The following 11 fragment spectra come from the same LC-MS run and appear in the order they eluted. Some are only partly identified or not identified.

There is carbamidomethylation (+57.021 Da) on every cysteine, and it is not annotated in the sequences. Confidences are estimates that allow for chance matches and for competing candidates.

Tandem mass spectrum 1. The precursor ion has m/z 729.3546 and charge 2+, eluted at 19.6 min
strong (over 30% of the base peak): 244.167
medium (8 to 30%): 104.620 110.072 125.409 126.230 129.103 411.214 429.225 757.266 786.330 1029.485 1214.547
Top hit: KYHPDTNKDDPK
Estimated confidence: 60%
Precursor neutral mass: 1456.695 Da
Assigned peaks:
mz,ion
244.167,y2+
1214.547,b10+
1029.485,y9+
429.225,b3+
129.103,y1-H2O+
411.214,b3-H2O+
110.072,imm H

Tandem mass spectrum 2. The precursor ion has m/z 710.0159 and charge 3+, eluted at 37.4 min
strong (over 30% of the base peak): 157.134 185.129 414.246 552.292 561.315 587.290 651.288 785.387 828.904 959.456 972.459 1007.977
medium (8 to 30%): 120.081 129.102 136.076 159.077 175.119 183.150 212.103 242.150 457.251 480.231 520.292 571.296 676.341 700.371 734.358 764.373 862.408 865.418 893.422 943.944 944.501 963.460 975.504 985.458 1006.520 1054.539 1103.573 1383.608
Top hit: LAGTESPVREEPGEDFPAAR
Estimated confidence: 99%
Elemental formula: C91H142N26O33
Error: +1.2 ppm
Precursor neutral mass: 2127.026 Da
Assigned peaks:
mz,ion
561.315,y5+
972.459,y18++
157.134,a2+
185.129,b2+
828.904,y15++
1007.977,y19++
959.456,y9+
785.387,y14++
414.246,y4+
175.119,y1+
893.422,y16++
862.408,y8+
676.341,y6+
242.150,b3+
480.231,y9++
963.460,y18-H2O++
943.944,y17++
159.077,int GT
120.081,imm F

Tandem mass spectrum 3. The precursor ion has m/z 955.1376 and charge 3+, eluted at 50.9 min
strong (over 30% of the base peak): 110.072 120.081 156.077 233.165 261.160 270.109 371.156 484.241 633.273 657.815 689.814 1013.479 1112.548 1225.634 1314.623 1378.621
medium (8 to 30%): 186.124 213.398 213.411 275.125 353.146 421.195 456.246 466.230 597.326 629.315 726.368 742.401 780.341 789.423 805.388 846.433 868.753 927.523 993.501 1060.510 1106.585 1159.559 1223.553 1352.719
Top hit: IFPGDTILETGEVIPPM(+15.99)KEFPDQHH
Estimated confidence: 90%
Elemental formula: C130H195N31O40S
Error: +0.4 ppm
Precursor neutral mass: 2862.391 Da
Assigned peaks:
mz,ion
689.814,y11++
233.165,a2+
1378.621,y11+
270.109,int PGD
156.077,y1+
120.081,imm F
1314.623,y11-CH4SO+
371.156,int PGDT
657.815,y11-CH4SO++
484.241,int PGDTI
633.273,y5+
110.072,imm H
261.160,b2+
421.195,y3+
597.326,int PGDTIL
1060.510,y18++
780.341,y6+
275.125,y2-H2O+

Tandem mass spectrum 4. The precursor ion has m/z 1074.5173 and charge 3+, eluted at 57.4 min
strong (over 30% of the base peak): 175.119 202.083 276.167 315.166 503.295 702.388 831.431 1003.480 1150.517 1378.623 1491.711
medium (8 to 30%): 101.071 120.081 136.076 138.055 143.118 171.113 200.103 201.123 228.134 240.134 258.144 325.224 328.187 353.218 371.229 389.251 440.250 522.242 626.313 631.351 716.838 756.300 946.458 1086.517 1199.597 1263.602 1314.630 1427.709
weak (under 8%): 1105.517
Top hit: GLSISGEGGAFEQQAAGAVLDLM(+15.99)GDEAQNLTR
Estimated confidence: 99%
Elemental formula: C134H217N39O51S
Error: -0.2 ppm
Precursor neutral mass: 3220.530 Da
Assigned peaks:
mz,ion
1003.480,y9+
1150.517,y10+
702.388,y6+
175.119,y1+
276.167,y2+
1378.623,y12+
831.431,y7+
1491.711,y13+
503.295,y4+
1263.602,y11+
1314.630,y12-CH4SO+
200.103,int QA
120.081,imm F
1427.709,y13-CH4SO+
631.351,y5+
353.218,b4-H2O+
946.458,y8+
1086.517,y10-CH4SO+
1199.597,y11-CH4SO+
258.144,b3+
389.251,y3+
240.134,b3-H2O+
201.123,int LS
228.134,int NL
143.118,a2+
171.113,b2+
626.313,b7-H2O+
101.071,imm Q
440.250,b5-H2O+
371.229,b4+
328.187,int VLD
1105.517,b12+

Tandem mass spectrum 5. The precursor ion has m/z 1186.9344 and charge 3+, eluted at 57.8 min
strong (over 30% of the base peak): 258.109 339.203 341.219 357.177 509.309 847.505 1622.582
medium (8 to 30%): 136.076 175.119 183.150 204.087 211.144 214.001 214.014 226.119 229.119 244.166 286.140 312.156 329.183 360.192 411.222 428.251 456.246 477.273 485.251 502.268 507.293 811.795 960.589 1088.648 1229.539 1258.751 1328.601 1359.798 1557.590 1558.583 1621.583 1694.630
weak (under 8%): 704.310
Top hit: AGEVVPPAM(+15.99)YQFSQYVCQQTGLQIPQLPAPPK
Estimated confidence: 90%
Elemental formula: C161H248N40O47S2
Error: +3.6 ppm
Precursor neutral mass: 3557.781 Da
Assigned peaks:
mz,ion
847.505,y8+
341.219,y3+
339.203,int QIP
357.177,b4+
509.309,y5+
258.109,b3+
960.589,y9+
136.076,imm Y
456.246,b5+
428.251,a5+
329.183,a4+
226.119,int PQ
1258.751,y12+
211.144,int IP
507.293,int PQLPA
1088.648,y10+
286.140,int GEV
229.119,int EV
183.150,int IP-CO
1359.798,y13+
244.166,y2+
704.310,int PPAM(+15.99)YQ

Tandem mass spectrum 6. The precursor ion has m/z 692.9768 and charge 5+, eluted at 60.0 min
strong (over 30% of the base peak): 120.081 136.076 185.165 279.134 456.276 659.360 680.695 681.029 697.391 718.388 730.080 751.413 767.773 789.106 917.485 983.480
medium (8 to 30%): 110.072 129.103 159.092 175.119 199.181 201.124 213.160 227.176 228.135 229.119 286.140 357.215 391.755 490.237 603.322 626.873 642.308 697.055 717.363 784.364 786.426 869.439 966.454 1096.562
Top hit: IDGVEQLNNILVIGM(+15.99)TNRPDLIDEALLRPGR
Estimated confidence: 90%
Elemental formula: C149H254N44O48S
Error: -0.9 ppm
Precursor neutral mass: 3459.848 Da
Assigned peaks:
mz,ion
983.480,b9+
789.106,y21+++
681.029,y18+++ iso1
456.276,y8++
751.413,y20+++
680.695,y18+++
718.388,y19+++
286.140,b3+
642.308,b6+
229.119,b2+
175.119,y1+
1096.562,b10+
966.454,b9-NH3+
391.755,y7++
201.124,a2+
626.873,y11++
869.439,b8+

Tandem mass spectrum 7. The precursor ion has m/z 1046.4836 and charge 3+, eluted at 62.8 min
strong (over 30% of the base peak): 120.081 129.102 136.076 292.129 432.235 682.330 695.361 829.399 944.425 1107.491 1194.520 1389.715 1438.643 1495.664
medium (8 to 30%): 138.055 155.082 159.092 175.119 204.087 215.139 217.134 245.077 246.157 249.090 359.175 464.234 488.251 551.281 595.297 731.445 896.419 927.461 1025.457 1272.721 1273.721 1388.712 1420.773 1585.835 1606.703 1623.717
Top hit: M(+15.99)TKPPVQEMVDELQGPFSYDFSYWAR
Estimated confidence: 99%
Elemental formula: C143H205N33O43S2
Error: -0.7 ppm
Precursor neutral mass: 3136.429 Da
Assigned peaks:
mz,ion
1495.664,y12+
1194.520,y9+
829.399,y6+
1438.643,y11+
944.425,y7+
1107.491,y8+
136.076,imm Y
682.330,y5+
432.235,y3+
120.081,imm F
175.119,y1+
464.234,b8++
245.077,int DE
249.090,b2+
1623.717,y13+
155.082,int GP
159.092,imm W
246.157,y2+
927.461,b8+
595.297,y4+
551.281,int PPVQE
1606.703,y13-NH3+
359.175,b3-H2O+

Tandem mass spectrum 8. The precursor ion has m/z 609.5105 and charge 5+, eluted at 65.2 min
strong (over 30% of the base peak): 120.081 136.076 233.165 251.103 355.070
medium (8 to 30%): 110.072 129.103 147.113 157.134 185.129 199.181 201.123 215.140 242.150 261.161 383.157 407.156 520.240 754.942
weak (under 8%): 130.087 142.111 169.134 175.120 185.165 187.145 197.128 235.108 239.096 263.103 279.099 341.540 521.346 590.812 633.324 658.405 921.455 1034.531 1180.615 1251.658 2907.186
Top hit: DYAGLILFLEEDHYLAPDFYHVFKK
Estimated confidence: 90%
Elemental formula: C148H207N31O39
Error: -0.2 ppm
Precursor neutral mass: 3042.516 Da
Assigned peaks:
mz,ion
120.081,imm F
251.103,a2+
136.076,imm Y
233.165,int LF-CO
129.103,y1-H2O+
110.072,imm H
147.113,y1+
157.134,int LA-CO
185.129,int LA
520.240,b5+
261.161,int LF
407.156,b4+
242.150,int AGL
263.103,int DF
633.324,b6+
658.405,y5+
521.346,y4+
590.812,y9++
279.099,b2+
1180.615,y9+
130.087,y1-NH3+
1251.658,y10+
235.108,int YA

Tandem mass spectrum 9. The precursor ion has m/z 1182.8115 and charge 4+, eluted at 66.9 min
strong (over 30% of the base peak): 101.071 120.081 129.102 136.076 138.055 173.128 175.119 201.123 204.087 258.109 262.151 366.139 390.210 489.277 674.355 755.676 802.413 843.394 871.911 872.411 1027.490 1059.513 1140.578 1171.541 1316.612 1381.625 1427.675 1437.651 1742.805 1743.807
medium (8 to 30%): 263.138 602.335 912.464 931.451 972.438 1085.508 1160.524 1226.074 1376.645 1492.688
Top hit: VYYSPGPKDEDEDYIVDHTIIM(+15.99)YLIGPDGEFLDYFGQNKR
Estimated confidence: 60%
Precursor neutral mass: 4727.217 Da
Assigned peaks:
mz,ion
120.081,imm F
136.076,imm Y
175.119,y1+
872.411,y15++ iso1
1027.490,y8+
1743.807,y15+ iso1
843.394,y14++
871.911,y15++
1140.578,y9+
101.071,imm Q
1742.805,y15+
912.464,y7+
263.138,b2+
1160.524,b20-NH3++
602.335,y5+

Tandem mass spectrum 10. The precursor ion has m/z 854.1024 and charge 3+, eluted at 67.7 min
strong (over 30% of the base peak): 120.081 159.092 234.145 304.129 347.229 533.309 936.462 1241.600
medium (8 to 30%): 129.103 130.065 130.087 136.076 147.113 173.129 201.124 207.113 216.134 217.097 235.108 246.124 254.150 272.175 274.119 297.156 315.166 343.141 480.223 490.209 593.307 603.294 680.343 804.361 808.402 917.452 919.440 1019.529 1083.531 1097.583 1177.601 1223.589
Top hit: FSSWIGGSILASLGTFQQM(+15.99)WISK
Estimated confidence: 90%
Elemental formula: C119H178N28O33S
Error: +0.9 ppm
Precursor neutral mass: 2559.285 Da
Assigned peaks:
mz,ion
234.145,y2+
120.081,imm F
159.092,imm W
1241.600,y10+
304.129,b3-H2O+
533.309,y4+
347.229,y3+
936.462,y7+
680.343,y5+
147.113,y1+
274.119,int SW
1177.601,y10-CH4SO+
808.402,y6+
207.113,a2+
129.103,y1-H2O+
490.209,b4-H2O+
917.452,b9-H2O+
1083.531,y8+
235.108,b2+
246.124,int SW-CO
173.129,int SI-CO
1223.589,y10-H2O+
919.440,y7-NH3+
217.097,b2-H2O+
201.124,int SI
315.166,int IGGS
804.361,b8-H2O+
603.294,b5-H2O+
1019.529,y8-CH4SO+
130.087,y1-NH3+
216.134,y2-H2O+

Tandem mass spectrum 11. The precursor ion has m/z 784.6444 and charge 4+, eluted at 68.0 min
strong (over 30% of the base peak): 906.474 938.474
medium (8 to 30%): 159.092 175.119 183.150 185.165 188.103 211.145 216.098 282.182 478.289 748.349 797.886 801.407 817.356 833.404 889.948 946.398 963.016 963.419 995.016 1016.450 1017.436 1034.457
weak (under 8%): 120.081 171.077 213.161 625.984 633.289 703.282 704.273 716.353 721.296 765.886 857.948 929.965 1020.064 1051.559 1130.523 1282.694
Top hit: NTWGDFLEAILPLAVQAAM(+15.99)EENVEFRR
Estimated confidence: 90%
Elemental formula: C140H215N37O43S
Error: -0.3 ppm
Precursor neutral mass: 3134.548 Da
Assigned peaks:
mz,ion
938.474,y16++
906.474,y16-CH4SO++
1017.436,b9-NH3+
183.150,int LP-CO
833.404,y14++
995.016,y17++
801.407,y14-CH4SO++
159.092,imm W
1034.457,b9+
282.182,int PLA
211.145,int LP
175.119,y1+
188.103,a2+
1016.450,b9-H2O+
963.016,y17-CH4SO++
889.948,y15++
797.886,y13++
963.419,b8+
216.098,b2+
748.349,y12++
946.398,b8-NH3+
478.289,y3+
817.356,b7-NH3+
765.886,y13-CH4SO++
120.081,imm F
703.282,b6-H2O+
721.296,b6+
625.984,y16+++
857.948,y15-CH4SO++
929.965,y16-NH3++
1130.523,b10-NH3+
1051.559,y18++
704.273,b6-NH3+
716.353,y12-CH4SO++

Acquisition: Experimental condition: material: SDS-PAGE gel band of immunoprecipitate; treatment: immunoprecipitation with monoclonal antibody; extract: antibody pull-down, in-gel digest. The protease here was trypsin. Precursor fragmentation: HCD.